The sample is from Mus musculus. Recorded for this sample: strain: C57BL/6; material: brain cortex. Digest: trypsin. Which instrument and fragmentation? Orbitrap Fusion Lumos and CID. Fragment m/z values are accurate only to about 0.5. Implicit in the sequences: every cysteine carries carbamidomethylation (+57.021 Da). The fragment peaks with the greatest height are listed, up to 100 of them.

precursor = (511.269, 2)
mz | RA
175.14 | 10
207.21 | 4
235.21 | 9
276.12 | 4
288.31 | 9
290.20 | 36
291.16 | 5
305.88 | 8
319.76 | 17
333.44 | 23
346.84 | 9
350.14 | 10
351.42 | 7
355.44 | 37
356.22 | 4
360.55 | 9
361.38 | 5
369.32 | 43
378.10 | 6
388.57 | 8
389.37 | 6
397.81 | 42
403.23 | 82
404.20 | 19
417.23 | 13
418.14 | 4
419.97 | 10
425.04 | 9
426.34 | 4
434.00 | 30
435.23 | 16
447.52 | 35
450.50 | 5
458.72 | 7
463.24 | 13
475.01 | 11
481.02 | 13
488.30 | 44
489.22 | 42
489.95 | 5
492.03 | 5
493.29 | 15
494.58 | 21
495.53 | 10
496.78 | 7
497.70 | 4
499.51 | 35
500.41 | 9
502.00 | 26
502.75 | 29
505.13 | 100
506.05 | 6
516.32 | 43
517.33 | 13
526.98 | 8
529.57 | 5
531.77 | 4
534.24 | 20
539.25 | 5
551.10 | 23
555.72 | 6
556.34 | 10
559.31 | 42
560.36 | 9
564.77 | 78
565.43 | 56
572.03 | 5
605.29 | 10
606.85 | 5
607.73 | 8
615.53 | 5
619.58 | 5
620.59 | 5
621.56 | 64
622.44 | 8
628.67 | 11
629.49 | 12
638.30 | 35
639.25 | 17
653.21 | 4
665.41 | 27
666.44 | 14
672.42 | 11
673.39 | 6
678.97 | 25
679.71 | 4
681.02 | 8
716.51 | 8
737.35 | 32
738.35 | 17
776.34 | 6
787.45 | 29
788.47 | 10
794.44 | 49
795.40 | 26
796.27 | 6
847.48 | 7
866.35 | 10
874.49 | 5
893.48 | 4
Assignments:
mz,ion
175.14,y1+
288.31,y2+
417.23,y3+
488.30,y4+
559.31,y5+
672.42,y6+
787.45,y7+
874.49,y8+
235.21,b2+
350.14,b3+
463.24,b4+
534.24,b5+
605.29,b6+
847.48,b8+
207.21,a2+
418.14,y3+ M+1
560.36,y5+ M+1
673.39,y6+ M+1
788.47,y7+ M+1
Putative peptide: FSDLAAELR (strong)
Modified residues: none
Calculated mass: 1020.5240 Da
Explained intensity: 15%
Taxon: Mus musculus
Order not shown by the fragments: none